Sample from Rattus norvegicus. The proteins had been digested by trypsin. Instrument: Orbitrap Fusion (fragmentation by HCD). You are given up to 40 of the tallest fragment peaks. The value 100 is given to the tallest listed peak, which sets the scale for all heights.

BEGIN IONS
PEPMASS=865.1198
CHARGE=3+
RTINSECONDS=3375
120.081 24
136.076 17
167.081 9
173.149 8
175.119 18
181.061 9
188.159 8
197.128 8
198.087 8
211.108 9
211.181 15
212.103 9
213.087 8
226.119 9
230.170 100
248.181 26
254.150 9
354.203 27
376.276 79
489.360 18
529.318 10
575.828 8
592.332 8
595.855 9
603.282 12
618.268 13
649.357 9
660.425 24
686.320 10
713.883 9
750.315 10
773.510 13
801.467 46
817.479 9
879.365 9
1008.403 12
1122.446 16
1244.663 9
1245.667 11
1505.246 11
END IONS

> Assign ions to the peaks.
230.170 is intact tag; 376.276 is y1+; 489.360 is y2+; 603.282 is b3+; 660.425 is y4+; 686.320 is b4-CH4SO+; 750.315 is b4+; 773.510 is y5+; 879.365 is b5+; 1008.403 is b6+; 1122.446 is b7+

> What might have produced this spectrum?
(tmt)-EDEM(ox)EENLTQVGSILGNLK(tmt)
Confidence: 0.99

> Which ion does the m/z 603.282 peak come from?
Ion b3+ is the peak at m/z 603.282: the first 3 residues (EDE), charge 1+.

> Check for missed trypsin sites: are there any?
The peptide contains none.